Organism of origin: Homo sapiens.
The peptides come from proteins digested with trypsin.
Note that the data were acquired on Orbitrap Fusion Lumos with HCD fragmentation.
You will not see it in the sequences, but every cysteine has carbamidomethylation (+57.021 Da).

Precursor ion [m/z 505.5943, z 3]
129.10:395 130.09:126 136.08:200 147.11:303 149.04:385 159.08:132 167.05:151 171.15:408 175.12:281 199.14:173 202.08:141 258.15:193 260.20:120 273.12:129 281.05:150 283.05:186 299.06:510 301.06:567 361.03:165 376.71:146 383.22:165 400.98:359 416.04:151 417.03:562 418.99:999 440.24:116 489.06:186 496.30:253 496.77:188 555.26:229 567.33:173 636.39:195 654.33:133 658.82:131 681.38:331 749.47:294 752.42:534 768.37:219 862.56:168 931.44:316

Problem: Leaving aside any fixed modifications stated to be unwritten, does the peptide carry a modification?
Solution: No.

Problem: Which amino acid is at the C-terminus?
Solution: Arginine, written R.

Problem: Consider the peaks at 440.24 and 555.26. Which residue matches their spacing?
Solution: Observed 115.02, residue mass 115.03, matched to aspartate (D).

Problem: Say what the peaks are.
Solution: y1 at 175.12, y4 at 440.24, y5 at 555.26, y6 at 654.33, y7 at 768.37, y8 at 931.44, y12^2 at 658.82, b2 at 199.14, a2 at 171.15, internal NSA at 273.12, Imm-Y at 136.08

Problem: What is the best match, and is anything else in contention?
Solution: VVNSALYNVDAGHR (confidence 99%)